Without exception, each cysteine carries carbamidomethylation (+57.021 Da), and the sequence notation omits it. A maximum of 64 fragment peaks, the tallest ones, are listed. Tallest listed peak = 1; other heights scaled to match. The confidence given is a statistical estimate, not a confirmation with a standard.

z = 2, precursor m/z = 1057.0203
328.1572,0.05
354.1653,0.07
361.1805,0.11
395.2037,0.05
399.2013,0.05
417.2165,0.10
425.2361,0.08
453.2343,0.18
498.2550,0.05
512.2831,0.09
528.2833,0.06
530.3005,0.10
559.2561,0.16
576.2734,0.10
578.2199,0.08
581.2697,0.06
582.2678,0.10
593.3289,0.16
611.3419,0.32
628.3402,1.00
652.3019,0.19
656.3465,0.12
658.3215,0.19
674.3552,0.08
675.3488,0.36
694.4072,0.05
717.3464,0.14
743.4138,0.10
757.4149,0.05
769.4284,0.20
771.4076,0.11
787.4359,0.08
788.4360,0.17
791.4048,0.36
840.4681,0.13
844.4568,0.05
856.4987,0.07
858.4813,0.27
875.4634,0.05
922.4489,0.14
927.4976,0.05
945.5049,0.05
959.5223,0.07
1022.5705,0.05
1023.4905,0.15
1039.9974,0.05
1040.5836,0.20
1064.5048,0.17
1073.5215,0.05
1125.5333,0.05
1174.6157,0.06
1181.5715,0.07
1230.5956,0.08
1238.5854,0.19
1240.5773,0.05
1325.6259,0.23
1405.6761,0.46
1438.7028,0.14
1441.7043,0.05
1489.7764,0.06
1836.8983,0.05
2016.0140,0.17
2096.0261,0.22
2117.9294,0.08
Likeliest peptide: LYANNVLSGGTTMYPGIADR
Confidence in the match: almost certain
Mods: none; Mass error: -2.3 ppm; Measured neutral mass: 2112.026 Da
Peak annotations:
328.1572,0.05 ?
354.1653,0.07 ?
361.1805,0.11 y3
395.2037,0.05 ?
399.2013,0.05 internal ANNV
417.2165,0.10 ?
425.2361,0.08 ?
453.2343,0.18 ?
498.2550,0.05 ?
512.2831,0.09 ?
528.2833,0.06 ?
530.3005,0.10 ?
559.2561,0.16 b5-NH3
576.2734,0.10 b5
578.2199,0.08 ?
581.2697,0.06 ?
582.2678,0.10 ?
593.3289,0.16 ?
611.3419,0.32 ?
628.3402,1.00 y6
652.3019,0.19 ?
656.3465,0.12 ?
658.3215,0.19 b6-NH3
674.3552,0.08 ?
675.3488,0.36 b6
694.4072,0.05 ?
717.3464,0.14 ?
743.4138,0.10 ?
757.4149,0.05 ?
769.4284,0.20 ?
771.4076,0.11 b7-NH3
787.4359,0.08 ?
788.4360,0.17 b7
791.4048,0.36 y7
840.4681,0.13 ?
844.4568,0.05 ?
856.4987,0.07 ?
858.4813,0.27 ?
875.4634,0.05 b8
922.4489,0.14 y8
927.4976,0.05 ?
945.5049,0.05 ?
959.5223,0.07 ?
1022.5705,0.05 ?
1023.4905,0.15 y9
1039.9974,0.05 ?
1040.5836,0.20 ?
1064.5048,0.17 ?
1073.5215,0.05 b11-NH3
1125.5333,0.05 ?
1174.6157,0.06 ?
1181.5715,0.07 y11
1230.5956,0.08 ?
1238.5854,0.19 y12
1240.5773,0.05 ?
1325.6259,0.23 y13
1405.6761,0.46 ?
1438.7028,0.14 y14
1441.7043,0.05 ?
1489.7764,0.06 ?
1836.8983,0.05 y18
2016.0140,0.17 ?
2096.0261,0.22 ?
2117.9294,0.08 ?

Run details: Source organism: Homo sapiens. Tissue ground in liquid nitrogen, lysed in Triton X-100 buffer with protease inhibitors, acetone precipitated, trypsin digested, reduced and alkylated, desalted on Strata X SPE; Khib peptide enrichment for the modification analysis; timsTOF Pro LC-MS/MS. Digestion protease: trypsin. Instrument of acquisition: timsTOF Pro. These are deconvoluted peaks, so an ion of higher charge, the precursor included, can appear at its 1+ m/z.